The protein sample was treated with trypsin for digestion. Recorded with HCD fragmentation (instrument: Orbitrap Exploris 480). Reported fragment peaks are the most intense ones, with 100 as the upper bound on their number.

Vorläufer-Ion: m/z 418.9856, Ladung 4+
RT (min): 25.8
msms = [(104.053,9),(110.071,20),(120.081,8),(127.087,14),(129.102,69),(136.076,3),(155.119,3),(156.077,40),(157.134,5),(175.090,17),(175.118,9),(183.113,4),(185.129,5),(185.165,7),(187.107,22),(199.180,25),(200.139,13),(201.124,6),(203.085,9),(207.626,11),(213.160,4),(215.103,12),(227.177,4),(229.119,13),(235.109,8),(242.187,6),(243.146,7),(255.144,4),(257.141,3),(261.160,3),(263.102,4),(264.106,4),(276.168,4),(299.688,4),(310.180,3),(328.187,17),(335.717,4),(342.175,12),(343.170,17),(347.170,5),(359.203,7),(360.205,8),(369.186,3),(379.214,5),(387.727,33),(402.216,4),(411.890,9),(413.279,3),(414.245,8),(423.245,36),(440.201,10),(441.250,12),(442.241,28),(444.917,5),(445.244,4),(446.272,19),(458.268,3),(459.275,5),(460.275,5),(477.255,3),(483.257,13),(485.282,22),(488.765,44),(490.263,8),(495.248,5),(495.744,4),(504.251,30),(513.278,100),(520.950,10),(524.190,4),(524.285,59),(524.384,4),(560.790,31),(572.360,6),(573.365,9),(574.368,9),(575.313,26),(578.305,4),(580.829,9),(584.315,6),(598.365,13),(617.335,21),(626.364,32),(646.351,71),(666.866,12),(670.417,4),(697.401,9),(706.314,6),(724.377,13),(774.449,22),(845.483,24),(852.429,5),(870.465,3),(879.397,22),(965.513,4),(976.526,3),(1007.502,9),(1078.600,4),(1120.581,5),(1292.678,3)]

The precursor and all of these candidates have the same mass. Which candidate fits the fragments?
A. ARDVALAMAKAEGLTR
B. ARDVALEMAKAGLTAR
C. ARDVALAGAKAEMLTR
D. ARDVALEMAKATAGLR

Answer: A, ARDVALAMAKAEGLTR.

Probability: 99%
Annotated peaks:
* 104.053 = Imm-M
* 157.134 = internal-AL-CO
* 175.090 = internal-AM-CO
* 175.118 = y1
* 185.129 = internal-AL
* 187.107 = internal-DV-CO
* 200.139 = internal-AK
* 203.085 = internal-AM
* 215.103 = internal-DV
* 257.141 = b5++
* 276.168 = y2
* 343.170 = b3
* 379.214 = y7-NH3++
* 387.727 = y7++
* 402.216 = internal-AMAK
* 414.245 = y8-H2O++
* 423.245 = y8++
* 442.241 = b4
* 446.272 = y4
* 485.282 = a5
* 488.765 = y9++
* 513.278 = b5
* 524.285 = y10++
* 575.313 = y5
* 580.829 = y11++
* 598.365 = a6
* 626.364 = b6
* 646.351 = y6
* 697.401 = b7
* 774.449 = y7
* 845.483 = y8
* 976.526 = y9